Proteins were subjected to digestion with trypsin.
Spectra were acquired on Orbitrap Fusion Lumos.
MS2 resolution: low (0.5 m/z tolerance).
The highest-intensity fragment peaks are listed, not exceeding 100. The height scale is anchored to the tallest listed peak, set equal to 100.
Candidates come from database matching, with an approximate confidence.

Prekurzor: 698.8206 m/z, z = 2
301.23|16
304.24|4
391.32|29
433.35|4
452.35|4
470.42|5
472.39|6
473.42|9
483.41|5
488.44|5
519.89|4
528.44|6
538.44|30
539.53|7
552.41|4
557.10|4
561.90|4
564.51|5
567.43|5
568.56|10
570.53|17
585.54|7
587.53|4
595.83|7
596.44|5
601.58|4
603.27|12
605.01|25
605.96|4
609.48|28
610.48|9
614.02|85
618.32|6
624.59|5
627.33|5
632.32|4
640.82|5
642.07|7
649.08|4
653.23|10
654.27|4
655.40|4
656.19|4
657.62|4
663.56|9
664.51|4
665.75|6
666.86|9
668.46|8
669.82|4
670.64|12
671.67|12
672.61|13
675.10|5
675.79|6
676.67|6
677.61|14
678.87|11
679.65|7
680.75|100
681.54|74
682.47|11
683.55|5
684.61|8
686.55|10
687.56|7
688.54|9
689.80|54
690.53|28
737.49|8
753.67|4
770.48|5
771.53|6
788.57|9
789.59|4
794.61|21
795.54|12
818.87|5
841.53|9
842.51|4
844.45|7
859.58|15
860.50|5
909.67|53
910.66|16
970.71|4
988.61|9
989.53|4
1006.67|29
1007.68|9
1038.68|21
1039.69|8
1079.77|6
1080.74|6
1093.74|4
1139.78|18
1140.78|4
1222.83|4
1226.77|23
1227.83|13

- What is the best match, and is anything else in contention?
  1. AVSTEDGQAFSER, confident

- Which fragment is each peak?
  y3	391.32
y4	538.44
y5	609.48
y6	737.49
y7	794.61
y8	909.67
y9	1038.68
y10	1139.78
y10++	570.53
y11	1226.77
y11++	614.02
y12++	663.56
b5	488.44
b8	788.57
b9	859.58
b10	1006.67
b11	1093.74
b12	1222.83
b5-H2O	470.42
b6-H2O	585.54
b8-H2O	770.48
b8-NH3	771.53
b9-H2O	841.53
b10-H2O	988.61
prec-H2O++	689.80
y4 isotope	539.53
y5 isotope	610.48
b8 isotope	789.59
y7 isotope	795.54
b9 isotope	860.50
y8 isotope	910.66
b10 isotope	1007.68
y9 isotope	1039.69
y10 isotope	1140.78
y11 isotope	1227.83

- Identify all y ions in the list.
  y3, y4, y5, y6, y7, y8, y9, y10, y11 and y12.

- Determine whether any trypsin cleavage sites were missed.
  No, none.

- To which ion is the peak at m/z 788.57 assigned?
  That peak, m/z 788.57, is b8: the first 8 residues (AVSTEDGQ), charge 1+.

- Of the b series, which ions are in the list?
  b5, b8, b9, b10, b11 and b12.